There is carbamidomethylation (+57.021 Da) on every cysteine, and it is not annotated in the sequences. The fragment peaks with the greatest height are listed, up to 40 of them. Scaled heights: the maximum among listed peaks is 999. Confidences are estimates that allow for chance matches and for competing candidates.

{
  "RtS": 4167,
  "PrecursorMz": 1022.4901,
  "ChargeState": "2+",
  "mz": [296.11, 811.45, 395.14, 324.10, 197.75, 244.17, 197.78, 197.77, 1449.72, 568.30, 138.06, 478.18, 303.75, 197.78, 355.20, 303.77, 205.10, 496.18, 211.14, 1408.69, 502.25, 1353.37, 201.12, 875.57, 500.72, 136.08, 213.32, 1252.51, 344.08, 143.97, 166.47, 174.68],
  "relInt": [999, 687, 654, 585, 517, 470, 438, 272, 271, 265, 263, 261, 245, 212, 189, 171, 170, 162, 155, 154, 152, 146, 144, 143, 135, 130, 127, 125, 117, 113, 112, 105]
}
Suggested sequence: CYATVFDQFTPLVEEPK
P(correct): 90%
PTMs: only the fixed ones | Calculated monoisotopic mass: 2042.9659 Da | Share of listed intensity explained: 59% | Source protein: Albumin (ALB, A0A3Q2I2E9) | Order not shown by the fragments: C1-Y2, F6-T10, P11-V13, P16-K17
Identified fragments:
- imm(Y), 136.08
- internal-TV, 201.12
- internal-PL, 211.14
- y2, 244.17
- a2, 296.11
- b2, 324.10
- y3-H2O, 355.20
- b3, 395.14
- b4-H2O, 478.18
- b4, 496.18
- y4, 502.25
- internal-PLVEE, 568.30
- y7, 811.45
- y12, 1449.72

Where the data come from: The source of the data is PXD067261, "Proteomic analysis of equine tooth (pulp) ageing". Species sampled: Equus caballus. The sample: material: dental pulp of cheek tooth; extract: guanidine hydrochloride extract. Digest: trypsin. Recorded on Q Exactive HF.